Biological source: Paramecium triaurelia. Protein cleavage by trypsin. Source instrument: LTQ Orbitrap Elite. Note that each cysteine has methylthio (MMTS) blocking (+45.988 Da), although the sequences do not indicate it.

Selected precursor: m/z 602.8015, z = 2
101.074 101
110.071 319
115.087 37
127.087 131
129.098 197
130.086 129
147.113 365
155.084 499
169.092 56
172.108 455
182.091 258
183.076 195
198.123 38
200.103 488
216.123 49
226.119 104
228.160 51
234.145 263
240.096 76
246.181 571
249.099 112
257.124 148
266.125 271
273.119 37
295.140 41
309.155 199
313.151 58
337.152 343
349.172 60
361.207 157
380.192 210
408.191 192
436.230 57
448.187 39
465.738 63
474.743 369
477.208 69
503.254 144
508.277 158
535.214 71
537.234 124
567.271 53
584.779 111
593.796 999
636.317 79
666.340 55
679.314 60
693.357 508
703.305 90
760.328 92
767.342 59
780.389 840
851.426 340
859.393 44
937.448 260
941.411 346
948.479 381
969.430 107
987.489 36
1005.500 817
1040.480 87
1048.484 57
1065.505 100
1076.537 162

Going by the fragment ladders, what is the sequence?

The precursor is at m/z 602.8015, its charge is 2+, and its neutral mass is 1203.588 Da.

Reading the y ions from the C-terminus, with water plus a proton (19.018) as the start:
y1 147.113: +128.095 = K
y2 246.181: +99.068 = V
y3 361.207: +115.026 = D
y4 508.277: +147.070 = F
y6 693.357: +185.080 = a gap that may be A + N, or G + Q (this step gives no order)
y7 780.389: +87.032 = S
y8 851.426: +71.037 = A
y9 948.479: +97.053 = P
y10 1005.500: +57.021 = G
y11 1076.537: +71.037 = A
Difference between MH+ and the last y ion: 128.06 = Q

Reading from the N-terminal end, the b series starts at a proton (1.007):
b2 200.103: +199.096 = a gap that may be A + Q (this step gives no order)
b3 257.124: +57.021 = G

Putting the steps together: QAGPAS{185.080}FDVK. This is not a full sequence.

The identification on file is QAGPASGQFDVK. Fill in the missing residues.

185.080: GQ, 185.080 by calculation
Peptide mass: 1203.588 Da (calculated).

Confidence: very high
Peak assignments: y1 at 147.113 | y2 at 246.181 | y3 at 361.207 | y4 at 508.277 | y6 at 693.357 | y7 at 780.389 | y8 at 851.426 | y9 at 948.479 | y9++ at 474.743 | y10 at 1005.500 | y10++ at 503.254 | y11 at 1076.537 | b2 at 200.103 | b3 at 257.124 | y1-NH3 at 130.086 | y9-H2O++ at 465.738 | y10-H2O at 987.489 | b2-H2O at 182.091 | b2-NH3 at 183.076 | b3-NH3 at 240.096 | b4-NH3 at 337.152 | b5-NH3 at 408.191 | b8-H2O at 679.314 | b10-H2O at 941.411 | b11-H2O at 1040.480 | a2 at 172.108 | p-H2O++ at 593.796 | int. AGP at 226.119 | int. SGQ at 273.119 | int. GPAS at 313.151
Probably mixed in: HQGIMVGMDSK, 2+, precursor 601.79. Ions: y2 at 234.145 | b2 at 266.125 | y3 at 349.172 | b4 at 436.230 | y5 at 537.234 | b5 at 567.271 | b6 at 666.340 | y7 at 767.342 | y9 at 937.448 | b9 at 969.430 | y10 at 1065.505